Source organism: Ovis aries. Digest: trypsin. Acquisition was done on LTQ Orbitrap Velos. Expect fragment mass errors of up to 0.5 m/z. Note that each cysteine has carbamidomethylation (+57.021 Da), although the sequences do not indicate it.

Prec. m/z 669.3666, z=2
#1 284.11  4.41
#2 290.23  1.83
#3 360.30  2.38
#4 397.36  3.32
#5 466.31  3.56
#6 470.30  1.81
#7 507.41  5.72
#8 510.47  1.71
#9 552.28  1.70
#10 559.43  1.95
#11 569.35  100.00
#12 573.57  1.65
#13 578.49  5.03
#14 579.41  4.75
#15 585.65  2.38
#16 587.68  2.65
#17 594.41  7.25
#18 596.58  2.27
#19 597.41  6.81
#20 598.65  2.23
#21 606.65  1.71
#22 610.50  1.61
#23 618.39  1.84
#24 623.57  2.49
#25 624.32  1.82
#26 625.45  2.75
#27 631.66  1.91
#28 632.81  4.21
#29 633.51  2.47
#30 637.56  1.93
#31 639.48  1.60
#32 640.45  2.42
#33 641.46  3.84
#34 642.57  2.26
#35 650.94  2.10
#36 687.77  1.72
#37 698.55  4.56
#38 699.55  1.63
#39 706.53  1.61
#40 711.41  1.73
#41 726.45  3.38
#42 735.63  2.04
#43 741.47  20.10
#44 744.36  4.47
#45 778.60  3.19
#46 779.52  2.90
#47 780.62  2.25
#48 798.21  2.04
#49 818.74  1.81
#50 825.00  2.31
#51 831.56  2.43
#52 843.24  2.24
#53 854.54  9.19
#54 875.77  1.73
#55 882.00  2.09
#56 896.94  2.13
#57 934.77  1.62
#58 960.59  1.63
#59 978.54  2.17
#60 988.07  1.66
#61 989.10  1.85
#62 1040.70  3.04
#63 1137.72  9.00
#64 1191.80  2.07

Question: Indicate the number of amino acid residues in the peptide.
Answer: 11 residues in total.

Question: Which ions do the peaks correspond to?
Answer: y3 at 360.30; b4-H2O at 466.31; y4 at 507.41; y9^2+ at 569.35; y5 at 594.41; b5 at 597.41; b6-H2O at 726.45; y6 at 741.47; b6 at 744.36; b7 at 831.56; y7 at 854.54; b8 at 978.54; y8 at 1040.70; y9 at 1137.72; b10 at 1191.80

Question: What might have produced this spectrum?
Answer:
1) SLPWLFSFNVK | very high